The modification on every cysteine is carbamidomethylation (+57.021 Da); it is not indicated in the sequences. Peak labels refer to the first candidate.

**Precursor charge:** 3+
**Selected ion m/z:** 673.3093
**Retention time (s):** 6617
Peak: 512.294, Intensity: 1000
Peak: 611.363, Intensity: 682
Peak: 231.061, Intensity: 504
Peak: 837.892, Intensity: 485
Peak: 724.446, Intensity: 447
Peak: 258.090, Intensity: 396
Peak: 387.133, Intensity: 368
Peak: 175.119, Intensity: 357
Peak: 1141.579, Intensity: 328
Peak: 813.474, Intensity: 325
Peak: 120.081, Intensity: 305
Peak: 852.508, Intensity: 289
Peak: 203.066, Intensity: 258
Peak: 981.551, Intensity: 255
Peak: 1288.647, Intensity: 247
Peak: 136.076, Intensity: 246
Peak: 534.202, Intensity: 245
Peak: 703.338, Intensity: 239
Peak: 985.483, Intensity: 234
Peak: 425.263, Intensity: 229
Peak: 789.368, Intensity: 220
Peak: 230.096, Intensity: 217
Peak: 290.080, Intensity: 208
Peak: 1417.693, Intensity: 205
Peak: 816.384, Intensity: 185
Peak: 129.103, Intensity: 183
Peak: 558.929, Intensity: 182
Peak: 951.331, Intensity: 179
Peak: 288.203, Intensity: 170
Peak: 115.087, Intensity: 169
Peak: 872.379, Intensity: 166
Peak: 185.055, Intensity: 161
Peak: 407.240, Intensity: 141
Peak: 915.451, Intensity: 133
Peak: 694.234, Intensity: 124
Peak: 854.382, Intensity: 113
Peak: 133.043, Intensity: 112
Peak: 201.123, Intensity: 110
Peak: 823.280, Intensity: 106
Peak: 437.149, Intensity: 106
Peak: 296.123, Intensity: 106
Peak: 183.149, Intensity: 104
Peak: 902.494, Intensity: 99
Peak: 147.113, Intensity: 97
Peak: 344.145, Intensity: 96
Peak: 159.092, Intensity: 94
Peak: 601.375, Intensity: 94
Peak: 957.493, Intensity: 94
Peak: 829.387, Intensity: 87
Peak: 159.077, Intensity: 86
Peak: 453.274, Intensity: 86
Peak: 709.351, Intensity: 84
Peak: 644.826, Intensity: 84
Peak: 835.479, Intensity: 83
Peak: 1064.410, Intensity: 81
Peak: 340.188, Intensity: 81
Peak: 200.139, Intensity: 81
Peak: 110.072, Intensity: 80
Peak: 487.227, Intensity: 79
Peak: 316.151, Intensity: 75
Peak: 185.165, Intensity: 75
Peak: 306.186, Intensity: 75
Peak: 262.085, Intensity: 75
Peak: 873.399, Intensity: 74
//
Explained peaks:
y4: 512.29
y5: 611.36
b2: 231.06
y13^2+: 837.89
y6: 724.45
int. PC: 258.09
int. PCE: 387.13
y1: 175.12
y9: 1141.58
immonium F: 120.08
y7: 852.51
a2: 203.07
y8: 981.55
y10: 1288.65
int. PCEF: 534.20
y3: 425.26
y12^2+: 789.37
int. PC-CO: 230.10
int. CE: 290.08
y11: 1417.69
y13^3+: 558.93
y2: 288.20
int. PCEFC: 694.23
immonium C(cam): 133.04
int. PCEFCE: 823.28
int. CEF: 437.15
b3: 344.15
y11^2+: 709.35
y10^2+: 644.83
y7-NH3: 835.48
immonium H: 110.07
a3: 316.15
y5^2+: 306.19
int. CE-CO: 262.09
Suggested sequence: DDLPCEFCEQLVSHLR
ID confidence: 99%
Molecular formula: C85H132N24O29S2
Cleavages seen: 14 of 15
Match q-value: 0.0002
Organism: Tenebrio molitor
Precursor neutral mass: 2016.906 Da
Order not fixed by the main ion series: none

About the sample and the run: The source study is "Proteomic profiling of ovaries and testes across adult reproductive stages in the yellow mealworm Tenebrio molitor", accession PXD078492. Source species: Tenebrio molitor. Sample conditions: material: ovary; time: 1 days post-eclosion. The digesting enzyme was trypsin. Instrument: Q Exactive HF; fragmentation: HCD.